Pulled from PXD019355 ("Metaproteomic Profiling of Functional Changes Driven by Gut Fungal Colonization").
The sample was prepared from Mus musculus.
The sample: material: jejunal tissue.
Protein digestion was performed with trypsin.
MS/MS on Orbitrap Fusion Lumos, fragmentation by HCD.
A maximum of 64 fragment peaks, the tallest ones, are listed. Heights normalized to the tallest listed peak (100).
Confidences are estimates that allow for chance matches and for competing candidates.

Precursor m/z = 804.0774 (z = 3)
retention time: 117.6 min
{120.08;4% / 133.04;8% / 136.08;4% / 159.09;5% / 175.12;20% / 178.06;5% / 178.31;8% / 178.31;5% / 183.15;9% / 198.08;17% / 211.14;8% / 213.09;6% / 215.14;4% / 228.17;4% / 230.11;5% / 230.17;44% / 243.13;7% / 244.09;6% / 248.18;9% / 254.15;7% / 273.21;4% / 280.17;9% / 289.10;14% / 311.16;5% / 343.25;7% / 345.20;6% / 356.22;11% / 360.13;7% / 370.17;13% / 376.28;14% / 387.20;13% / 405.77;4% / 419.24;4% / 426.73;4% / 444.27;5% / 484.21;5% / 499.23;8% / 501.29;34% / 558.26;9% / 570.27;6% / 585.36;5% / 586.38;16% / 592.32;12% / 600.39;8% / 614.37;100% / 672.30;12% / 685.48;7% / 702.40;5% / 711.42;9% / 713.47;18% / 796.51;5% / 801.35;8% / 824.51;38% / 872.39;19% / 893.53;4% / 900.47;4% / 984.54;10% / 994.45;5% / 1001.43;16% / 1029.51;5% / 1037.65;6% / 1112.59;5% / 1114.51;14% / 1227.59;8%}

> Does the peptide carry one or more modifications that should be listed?
Yes, it is modified: a TMT 6/10/11-plex tag on the N-terminus and carbamidomethylation on C7.

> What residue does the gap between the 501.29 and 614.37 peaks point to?
Delta = 113.08; match: leucine or isoleucine (L/I) (residue mass 113.08).

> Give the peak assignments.
y1 +R 175.12
y3 +PD 387.20
y5 +GN 558.26
y6 +N 672.30
y7 +E 801.35
y8 +A 872.39
y9 +E 1001.43
y10 +L 1114.51
y11 +L 1227.59
b1 +[+229.1629]-D 345.20
b2 +V 444.27
b3 +G 501.29
b4 +L 614.37
b5 +P 711.42
b6 +L 824.51
b7 +C[+57.0215] 984.54
b8 +Q 1112.59
y3-17 370.17
y4-17 484.21
a4 586.38
a6 796.51
internal-LP-28 183.15
internal-LP 211.14
internal-PD 213.09
internal-LE-28 215.14
internal-LE 243.13
internal-EN 244.09
internal-C[+57.0215]Q 289.10
internal-LLE 356.22
internal-C[+57.0215]QA 360.13
internal-PLC[+57.0215]Q 499.23
internal-PLC[+57.0215]QA 570.27
immonium C(cam) 133.04
tag ion 230.17

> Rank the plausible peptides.
[+229.1629]-DVGLPLC[+57.0215]QALLEAENGNPDR - secure

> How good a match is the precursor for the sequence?
Calculated m/z: 804.0793; error: -2.4 ppm.

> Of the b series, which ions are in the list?
b1, b2, b3, b4, b5, b6, b7 and b8.